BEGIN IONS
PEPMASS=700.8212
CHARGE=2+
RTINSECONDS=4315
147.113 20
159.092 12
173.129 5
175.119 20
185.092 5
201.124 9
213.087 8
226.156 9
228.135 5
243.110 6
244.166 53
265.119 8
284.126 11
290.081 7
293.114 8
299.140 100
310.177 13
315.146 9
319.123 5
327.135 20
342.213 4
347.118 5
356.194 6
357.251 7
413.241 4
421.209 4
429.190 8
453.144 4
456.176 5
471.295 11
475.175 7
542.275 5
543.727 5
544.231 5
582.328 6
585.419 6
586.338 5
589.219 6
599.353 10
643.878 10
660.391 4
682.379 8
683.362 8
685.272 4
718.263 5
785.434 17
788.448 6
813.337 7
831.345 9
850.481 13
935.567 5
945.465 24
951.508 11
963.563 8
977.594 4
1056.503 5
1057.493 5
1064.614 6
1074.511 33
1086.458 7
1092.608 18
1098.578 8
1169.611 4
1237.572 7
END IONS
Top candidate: YYEC[Carbamidomethyl]WQNLPK, probability 99%
Formula: C65H89N15O18S; Theoretical neutral mass: 1399.6231 Da; Error: +3.4 ppm; Bond coverage: 9 of 9; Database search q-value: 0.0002; Observed mass: 1399.628 Da; Order taken from the database: none
Fragment assignments: {"y1": 147.113, "y2": 244.166, "y3": 357.251, "y4": 471.295, "y5": 599.353, "y6": 785.434, "y7": 945.465, "y8": 1074.511, "y9": 1237.572, "b2": 327.135, "b3": 456.176, "y2-H2O": 226.156, "y5-NH3": 582.328, "y8-H2O": 1056.503, "a2": 299.140, "internal NL": 228.135, "internal QN": 243.110, "internal YE-CO": 265.119, "internal EC[Carbamidomethyl]": 290.081, "internal YE": 293.114, "internal WQ": 315.146, "internal C[Carbamidomethyl]W-CO": 319.123, "internal C[Carbamidomethyl]W": 347.118, "internal QNL": 356.194, "internal WQN": 429.190, "internal YEC[Carbamidomethyl]": 453.144, "internal C[Carbamidomethyl]WQ": 475.175, "internal WQNL": 542.275, "internal C[Carbamidomethyl]WQN": 589.219, "Imm-W": 159.092}

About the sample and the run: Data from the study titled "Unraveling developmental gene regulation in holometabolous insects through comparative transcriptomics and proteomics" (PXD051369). Derived from Bombyx mori. Conditions of this sample: material: whole animal; time: pupa, day 3 post-pupation; stage: pupa. The proteins underwent trypsin digestion. The instrument was Orbitrap Exploris 480, and the fragmentation method was HCD.